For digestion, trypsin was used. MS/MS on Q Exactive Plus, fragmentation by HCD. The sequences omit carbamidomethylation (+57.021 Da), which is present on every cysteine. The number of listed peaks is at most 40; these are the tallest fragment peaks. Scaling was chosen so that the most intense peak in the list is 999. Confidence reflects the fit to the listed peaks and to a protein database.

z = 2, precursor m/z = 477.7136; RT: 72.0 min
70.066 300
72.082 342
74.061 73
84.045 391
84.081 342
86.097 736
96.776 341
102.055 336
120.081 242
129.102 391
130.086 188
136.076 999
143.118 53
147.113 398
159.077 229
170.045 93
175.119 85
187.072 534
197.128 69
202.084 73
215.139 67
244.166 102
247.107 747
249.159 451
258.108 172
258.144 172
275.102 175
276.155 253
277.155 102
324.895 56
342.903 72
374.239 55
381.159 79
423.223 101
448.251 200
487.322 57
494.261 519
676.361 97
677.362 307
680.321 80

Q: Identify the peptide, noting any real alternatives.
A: [Gln->pyro-Glu]-QYGEAFEK
How sure: confident

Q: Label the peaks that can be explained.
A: 84.045 a1; 84.081 imm. K-NH3; 102.055 imm. E; 120.081 imm. F; 129.102 y1-H2O; 130.086 y1-NH3; 136.076 imm. Y; 147.113 y1; 159.077 internal GE-CO; 187.072 internal GE; 247.107 a2; 258.108 internal GEA; 258.144 y2-H2O; 275.102 b2; 276.155 y2; 423.223 y3; 494.261 y4; 680.321 y6

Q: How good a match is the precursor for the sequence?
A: Taking 477.7138 as the calculated m/z, the error equals -0.4 ppm.